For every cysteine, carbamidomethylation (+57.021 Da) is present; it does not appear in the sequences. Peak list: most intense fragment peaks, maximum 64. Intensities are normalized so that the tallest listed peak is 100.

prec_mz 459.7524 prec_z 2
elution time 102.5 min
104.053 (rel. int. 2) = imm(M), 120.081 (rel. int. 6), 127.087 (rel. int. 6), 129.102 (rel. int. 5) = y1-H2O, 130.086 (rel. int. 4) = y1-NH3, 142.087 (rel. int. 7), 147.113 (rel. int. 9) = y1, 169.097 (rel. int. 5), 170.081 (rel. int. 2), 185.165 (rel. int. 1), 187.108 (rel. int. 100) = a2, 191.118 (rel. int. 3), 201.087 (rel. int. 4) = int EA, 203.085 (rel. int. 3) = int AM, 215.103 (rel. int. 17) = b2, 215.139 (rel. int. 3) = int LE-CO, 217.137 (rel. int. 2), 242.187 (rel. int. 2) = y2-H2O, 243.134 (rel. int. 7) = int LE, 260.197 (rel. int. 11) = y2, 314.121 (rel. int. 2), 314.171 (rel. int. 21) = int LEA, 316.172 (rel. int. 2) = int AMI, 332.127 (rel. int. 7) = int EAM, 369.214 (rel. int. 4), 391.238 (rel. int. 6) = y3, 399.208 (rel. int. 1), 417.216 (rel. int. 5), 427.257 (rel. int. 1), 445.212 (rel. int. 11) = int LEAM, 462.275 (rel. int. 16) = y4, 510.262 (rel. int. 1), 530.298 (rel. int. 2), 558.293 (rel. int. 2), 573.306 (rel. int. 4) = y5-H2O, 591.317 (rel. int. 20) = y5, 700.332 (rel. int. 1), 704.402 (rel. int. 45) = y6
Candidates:
1. DVLEAMIK | very high
Mass error: +1.1 ppm | Matched intensity: 86% | Bond coverage: 6 of 7 | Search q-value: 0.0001 | Protein match: Probable 2-methylcitrate dehydratase (PDH1, Q12428) | Position in protein: 171-178 | Protein's organism: Saccharomyces cerevisiae | Neutral mass: 917.490 Da | Order not fixed by the main ion series: D1-V2

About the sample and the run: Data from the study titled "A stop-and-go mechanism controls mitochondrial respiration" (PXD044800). The sample is from Saccharomyces cerevisiae. Experimental condition: material: mitochondria. Digest: trypsin. The experiment used Orbitrap Exploris 480 as its mass spectrometer.